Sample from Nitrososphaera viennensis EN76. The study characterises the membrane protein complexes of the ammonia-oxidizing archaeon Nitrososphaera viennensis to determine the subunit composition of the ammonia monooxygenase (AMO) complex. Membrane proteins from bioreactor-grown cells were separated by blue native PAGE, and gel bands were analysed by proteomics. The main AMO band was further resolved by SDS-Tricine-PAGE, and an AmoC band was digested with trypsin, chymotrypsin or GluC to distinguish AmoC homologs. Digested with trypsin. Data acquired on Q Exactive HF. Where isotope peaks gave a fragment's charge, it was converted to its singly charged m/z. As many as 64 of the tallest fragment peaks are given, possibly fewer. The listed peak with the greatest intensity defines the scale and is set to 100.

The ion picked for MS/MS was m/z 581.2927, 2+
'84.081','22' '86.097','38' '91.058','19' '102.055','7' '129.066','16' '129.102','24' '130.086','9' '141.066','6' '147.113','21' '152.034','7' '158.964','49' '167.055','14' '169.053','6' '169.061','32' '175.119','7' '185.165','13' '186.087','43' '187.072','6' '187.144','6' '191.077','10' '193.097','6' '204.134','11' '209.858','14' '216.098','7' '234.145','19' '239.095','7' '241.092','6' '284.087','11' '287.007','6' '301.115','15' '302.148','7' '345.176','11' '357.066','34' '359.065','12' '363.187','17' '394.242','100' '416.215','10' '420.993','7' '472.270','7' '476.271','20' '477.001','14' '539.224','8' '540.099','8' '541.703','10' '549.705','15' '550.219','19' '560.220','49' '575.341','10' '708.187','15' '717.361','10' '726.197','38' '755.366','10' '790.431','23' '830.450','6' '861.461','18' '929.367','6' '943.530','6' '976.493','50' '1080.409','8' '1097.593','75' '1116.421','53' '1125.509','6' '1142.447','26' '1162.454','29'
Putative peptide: GQDASQVIESK (99%)
Modifications: none; Molecular formula: C47H80N14O20; Calculated monoisotopic mass: 1160.5673 Da; Cleavages seen: 8 of 10; Protein match: Signal recognition particle receptor FtsY (ftsY, A0A060HW94); Protein positions: 66-76; Measured neutral mass: 1160.571 Da; Order taken from the database: G1-Q2, S5-Q6
Fragment ions: 976.49 -> y9 | 186.09 -> b2 | 86.10 -> L/I immonium | 169.06 -> b2-NH3 | 129.10 -> y1-H2O | 790.43 -> y7 | 84.08 -> K-NH3 immonium | 147.11 -> y1 | 476.27 -> y4 | 234.15 -> y2 | 861.46 -> y8 | 363.19 -> y3 | 301.12 -> b3 | 284.09 -> b3-NH3 | 345.18 -> y3-H2O | 575.34 -> y5 | 130.09 -> y1-NH3 | 102.06 -> E immonium